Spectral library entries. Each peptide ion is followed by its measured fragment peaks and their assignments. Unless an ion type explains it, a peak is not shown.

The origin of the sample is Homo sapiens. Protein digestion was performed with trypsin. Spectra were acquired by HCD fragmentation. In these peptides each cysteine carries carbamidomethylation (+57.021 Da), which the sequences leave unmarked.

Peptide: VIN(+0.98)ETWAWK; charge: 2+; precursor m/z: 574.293
84.05 (9) [Imm-E-H2O]
84.08 (10) [Imm-K-NH3]
86.10 (100) [Imm-L/I]
102.06 (4) [Imm-E]
129.10 (16) [y1-H2O+]
130.09 (4) [y1-NH3+]
147.11 (12) [y1+]
159.09 (10) [Imm-W]
185.17 (65) [a2+]
201.12 (8) [internal-IN(+0.98)-CO]
213.16 (10) [b2+]
229.12 (3) [internal-IN(+0.98)]
333.19 (14) [y2+]
404.23 (7) [y3+]
532.20 (3) [internal-N(+0.98)ETW]
590.31 (3) [y4+]
691.35 (8) [y5+]
820.40 (7) [y6+]
935.43 (42) [y7+]
1048.51 (9) [y8+]
Reliability: near certain, 99%